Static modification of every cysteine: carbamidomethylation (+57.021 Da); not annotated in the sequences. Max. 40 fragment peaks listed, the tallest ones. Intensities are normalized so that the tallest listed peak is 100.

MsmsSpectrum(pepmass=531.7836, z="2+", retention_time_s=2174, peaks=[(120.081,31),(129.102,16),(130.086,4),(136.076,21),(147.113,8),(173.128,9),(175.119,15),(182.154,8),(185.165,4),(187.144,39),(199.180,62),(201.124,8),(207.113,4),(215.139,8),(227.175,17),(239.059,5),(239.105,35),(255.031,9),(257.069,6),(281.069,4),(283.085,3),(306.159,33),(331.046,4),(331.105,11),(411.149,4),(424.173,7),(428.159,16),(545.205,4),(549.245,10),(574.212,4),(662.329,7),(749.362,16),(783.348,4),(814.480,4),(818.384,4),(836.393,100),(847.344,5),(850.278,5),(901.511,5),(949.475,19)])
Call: ILSSIQDMR
Match probability: 0.99
Calculated monoisotopic mass: 1061.5539 Da
Error: -1.2 ppm
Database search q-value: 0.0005
Residues whose order the peaks leave open: Q6-D7
Peak assignments: 175.119: y1; 306.159: y2; 549.245: y4; 662.329: y5; 749.362: y6; 836.393: y7; 949.475: y8; 227.175: b2; 818.384: y7-H2O; 199.180: a2; 173.128: int(LS-CO); 201.124: int(LS)

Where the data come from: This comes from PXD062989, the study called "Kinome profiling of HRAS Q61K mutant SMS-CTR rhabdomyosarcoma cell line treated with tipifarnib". The sample derives from Homo sapiens. Sample details: strain: SMS-CTR; material: rhabdomyosarcoma cell line; genotype: HRAS Q61K mutant; extract: multiplexed kinase inhibitor bead enrichment. Digestion enzyme: trypsin. MS/MS on Q Exactive HF, fragmentation by HCD.